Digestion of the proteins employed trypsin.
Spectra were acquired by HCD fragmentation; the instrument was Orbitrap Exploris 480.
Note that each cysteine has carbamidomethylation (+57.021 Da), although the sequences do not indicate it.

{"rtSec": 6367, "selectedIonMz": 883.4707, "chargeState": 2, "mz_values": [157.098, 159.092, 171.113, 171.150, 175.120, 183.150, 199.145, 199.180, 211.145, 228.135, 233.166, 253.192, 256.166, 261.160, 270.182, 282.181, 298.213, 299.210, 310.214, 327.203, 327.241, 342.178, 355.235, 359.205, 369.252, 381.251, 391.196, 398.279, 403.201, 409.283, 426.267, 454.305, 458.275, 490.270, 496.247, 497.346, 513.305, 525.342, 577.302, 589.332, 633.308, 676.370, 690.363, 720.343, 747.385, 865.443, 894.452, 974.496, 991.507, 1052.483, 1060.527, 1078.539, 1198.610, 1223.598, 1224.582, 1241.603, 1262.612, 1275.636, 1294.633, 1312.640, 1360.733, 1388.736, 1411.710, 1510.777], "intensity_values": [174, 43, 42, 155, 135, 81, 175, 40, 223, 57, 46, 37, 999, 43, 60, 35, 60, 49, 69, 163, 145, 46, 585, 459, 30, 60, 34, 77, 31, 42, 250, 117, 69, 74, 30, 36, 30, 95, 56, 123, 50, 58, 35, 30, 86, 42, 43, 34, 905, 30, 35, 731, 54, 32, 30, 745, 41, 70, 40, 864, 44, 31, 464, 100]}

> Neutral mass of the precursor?
That works out to 1764.927 Da: (m/z − 1.00728) × 2.

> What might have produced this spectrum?
- GVVVVAYSPFGTMVPSR: 99%

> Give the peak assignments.
157.098: b2, 171.113: int(VA), 171.150: int(VV-CO), 175.120: y1, 199.145: int(VV), 256.166: b3, 270.182: int(VVA), 298.213: int(VVV), 327.241: a4, 342.178: y3-NH3, 355.235: b4, 359.205: y3, 369.252: int(VVVA), 403.201: int(PFGT), 454.305: b5, 458.275: y4, 497.346: a6, 525.342: b6, 633.308: int(PFGTMV), 690.363: y6, 747.385: y7, 894.452: y8, 991.507: y9, 1060.527: y10-H2O, 1078.539: y10, 1223.598: y11-H2O, 1224.582: y11-NH3, 1241.603: y11, 1294.633: y12-H2O, 1312.640: y12, 1411.710: y13, 1510.777: y14

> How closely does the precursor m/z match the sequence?
The theoretical value, m/z 883.4689, yields a relative error of +2.0 ppm.